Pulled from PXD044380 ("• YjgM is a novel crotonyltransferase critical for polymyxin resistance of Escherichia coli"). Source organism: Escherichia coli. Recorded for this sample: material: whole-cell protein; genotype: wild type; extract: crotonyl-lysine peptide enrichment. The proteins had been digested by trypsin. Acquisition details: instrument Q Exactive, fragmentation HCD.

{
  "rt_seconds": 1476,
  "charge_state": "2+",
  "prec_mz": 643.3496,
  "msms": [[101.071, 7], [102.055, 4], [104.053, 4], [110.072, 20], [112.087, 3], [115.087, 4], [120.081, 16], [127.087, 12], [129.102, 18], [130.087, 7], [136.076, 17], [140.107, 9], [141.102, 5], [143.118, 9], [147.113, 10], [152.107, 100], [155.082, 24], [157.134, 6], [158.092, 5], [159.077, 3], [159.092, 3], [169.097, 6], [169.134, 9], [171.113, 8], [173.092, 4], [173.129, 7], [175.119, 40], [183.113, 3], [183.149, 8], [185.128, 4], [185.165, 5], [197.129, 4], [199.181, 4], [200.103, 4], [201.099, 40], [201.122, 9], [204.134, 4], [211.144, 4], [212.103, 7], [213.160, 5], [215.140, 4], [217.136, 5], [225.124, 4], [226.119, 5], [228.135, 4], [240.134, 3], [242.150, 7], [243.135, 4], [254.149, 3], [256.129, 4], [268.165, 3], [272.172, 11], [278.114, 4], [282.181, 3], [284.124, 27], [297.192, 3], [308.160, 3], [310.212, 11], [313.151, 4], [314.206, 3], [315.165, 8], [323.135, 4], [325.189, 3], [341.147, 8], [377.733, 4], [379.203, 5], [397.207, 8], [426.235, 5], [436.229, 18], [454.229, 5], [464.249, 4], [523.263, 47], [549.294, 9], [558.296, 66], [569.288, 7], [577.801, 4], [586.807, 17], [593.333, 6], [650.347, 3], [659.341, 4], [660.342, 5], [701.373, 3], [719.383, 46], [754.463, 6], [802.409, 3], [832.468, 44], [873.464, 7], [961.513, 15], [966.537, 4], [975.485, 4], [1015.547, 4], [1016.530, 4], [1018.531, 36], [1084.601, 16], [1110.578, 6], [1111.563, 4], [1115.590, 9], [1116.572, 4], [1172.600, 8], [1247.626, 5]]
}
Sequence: LGPGELK[+68.0262]SGGFR
Assignment confidence: 99%
Modifications: crotonylation on K7; Elemental formula: C58H92N16O17; Calculated mass: 1284.6826 Da; Mass error: +1.6 ppm; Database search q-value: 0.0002; Species: Escherichia coli; Precursor neutral mass: 1284.685 Da
Matched peaks: 102.055 imm(E) | 112.087 imm(R-NH3) | 120.081 imm(F) | 127.087 int. GP-CO | 143.118 a2 | 155.082 int. GP | 158.092 y1-NH3 | 171.113 b2 | 175.119 y1 | 212.103 int. GPG | 215.140 int. EL-CO | 225.124 int. EL-H2O | 243.135 int. EL | 268.165 b3 | 284.124 int. PGE | 297.192 a4 | 310.212 int. LK[+68.0262] | 325.189 b4 | 341.147 int. GPGE | 397.207 int. PGEL | 426.235 a5 | 436.229 y4 | 454.229 b5 | 523.263 y5 | 558.296 y10++ | 577.801 y11-H2O++ | 586.807 y11++ | 593.333 int. PGELK[+68.0262] | 701.373 y6-H2O | 719.383 y6 | 832.468 y7 | 961.513 y8 | 1018.531 y9 | 1115.590 y10 | 1172.600 y11